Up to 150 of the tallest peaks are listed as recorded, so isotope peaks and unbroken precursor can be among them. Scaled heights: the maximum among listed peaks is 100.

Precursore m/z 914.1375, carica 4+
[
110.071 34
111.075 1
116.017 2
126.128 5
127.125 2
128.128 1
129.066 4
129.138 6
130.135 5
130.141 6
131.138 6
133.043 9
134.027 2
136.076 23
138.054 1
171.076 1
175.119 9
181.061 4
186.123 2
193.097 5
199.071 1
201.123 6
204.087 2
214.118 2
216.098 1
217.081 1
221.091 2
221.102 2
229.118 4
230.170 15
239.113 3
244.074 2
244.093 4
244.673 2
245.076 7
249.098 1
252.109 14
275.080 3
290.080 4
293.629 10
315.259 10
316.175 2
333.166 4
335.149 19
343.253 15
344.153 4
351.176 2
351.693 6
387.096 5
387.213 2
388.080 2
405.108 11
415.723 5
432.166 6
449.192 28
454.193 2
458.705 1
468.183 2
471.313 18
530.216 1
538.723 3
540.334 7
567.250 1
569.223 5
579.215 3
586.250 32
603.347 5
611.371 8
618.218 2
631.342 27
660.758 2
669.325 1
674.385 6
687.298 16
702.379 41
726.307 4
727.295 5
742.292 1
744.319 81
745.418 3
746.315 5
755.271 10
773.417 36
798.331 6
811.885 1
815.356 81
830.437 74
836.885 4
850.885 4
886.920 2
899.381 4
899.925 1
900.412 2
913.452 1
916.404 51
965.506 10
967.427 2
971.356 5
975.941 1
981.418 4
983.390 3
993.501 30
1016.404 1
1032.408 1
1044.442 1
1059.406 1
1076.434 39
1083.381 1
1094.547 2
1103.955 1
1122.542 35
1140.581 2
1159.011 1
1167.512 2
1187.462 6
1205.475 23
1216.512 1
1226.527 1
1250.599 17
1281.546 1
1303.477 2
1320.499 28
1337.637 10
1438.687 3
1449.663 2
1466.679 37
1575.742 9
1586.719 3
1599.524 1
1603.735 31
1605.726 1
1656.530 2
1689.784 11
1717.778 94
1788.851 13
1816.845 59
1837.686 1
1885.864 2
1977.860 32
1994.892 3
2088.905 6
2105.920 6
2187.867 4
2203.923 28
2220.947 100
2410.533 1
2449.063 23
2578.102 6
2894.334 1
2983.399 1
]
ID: (+229.16)-IQC(+57.02)AAGYEQSEHNVC(+57.02)Q(+0.98)DIDEC(+57.02)TAGTHNC(+57.02)R - 0.65; else (+229.16)-IQC(+57.02)AAGYEQSEHN(+0.98)VC(+57.02)QDIDEC(+57.02)TAGTHNC(+57.02)R - 0.20; else (+229.16)-IQC(+57.02)AAGYEQSEHNVC(+57.02)QDIDEC(+57.02)TAGTHNC(+57.02)R isolated at M+1 - 0.10
Organism: Homo sapiens; Neutral mass: 3652.521 Da
Annotated peaks (best match):
b(17) 2220.95
b(13) 1717.78
y(7) 815.36
y(6) 744.32
b(6) 830.44
b(14) 1816.85
y(8) 916.40
b(4) 702.38
y(9) 1076.43
b(11) 1466.68
b(5) 773.42
b(8) 1122.54
Imm-H 110.07
y(4) 586.25
b(12) 1603.74
b(7) 993.50
b(17)-NH3 2203.92
y(3) 449.19
y(11) 1320.50
b(3) 631.34
b(19) 2449.06
Imm-Y 136.08
y(10) 1205.48
y(2) 335.15
b(2) 471.31
b(9) 1250.60
y(5) 687.30
b(1) 343.25
whole tag 230.17
int. HN 252.11
a(14) 1788.85
a(13) 1689.78
int. C(+57.02)Q(+0.98)D 405.11
y(4)²⁺ 293.63
b(10) 1337.64
a(7) 965.51
a(1) 315.26
Imm-C(cam) 133.04
a(12) 1575.74
y(1) 175.12
int. Q(+0.98)D 245.08
reporter ion 129.14
reporter ion 130.14
b(16) 2105.92
reporter ion 131.14
a(4) 674.39
y(10)-H2O 1187.46
y(3)-NH3 432.17
b(16)-NH3 2088.91
y(7)-NH3 798.33
int. DI-CO 201.12
b(20) 2578.10
y(6)-NH3 727.30
reporter ion 130.14
a(3) 603.35
int. GY-CO 193.10
y(4)-NH3 569.22
reporter ion 126.13
int. AG 129.07
int. C(+57.02)Q(+0.98) 290.08
int. DI 229.12
y(5)²⁺ 344.15
y(18) 2187.87
b(13)-NH3²⁺ 850.89
y(8)-NH3 899.38
y(6)-H2O 726.31
b(12)-NH3 1586.72
int. NC(+57.02) 275.08
a(11) 1438.69
int. TH 239.11
y(9)²⁺ 538.72
a(5) 745.42
reporter ion 127.13
y(11)-NH3 1303.48
b(14)-NH3²⁺ 900.41
int. SEHN 468.18
int. NV-CO 186.12
int. TH-H2O 221.10
int. GY 221.09
y(11)²⁺ 660.76
int. HNV 351.18
int. NV 214.12
a(8) 1094.55
b(18)²⁺ 1167.51
b(19)-NH3²⁺ 1216.51
int. SE-H2O 199.07
reporter ion 128.13
y(8)²⁺ 458.71
int. QS 216.10
int. SE 217.08
b(18)-NH3²⁺ 1159.01
y(9)-NH3 1059.41
y(15) 1837.69
b(14)-H2O²⁺ 899.93
Imm-H 13C 111.08

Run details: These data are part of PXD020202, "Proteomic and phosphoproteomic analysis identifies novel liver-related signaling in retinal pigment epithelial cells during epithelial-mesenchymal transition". The specimen is from Homo sapiens. Experimental condition: strain: hiPSC-derived retinal pigment epithelium (from IMR-90 fibroblast iPSCs); material: cells. Proteolysis: trypsin. The mass spectrometer used for acquisition was Q Exactive. The software merged each recognised isotope cluster into one peak at charge 1.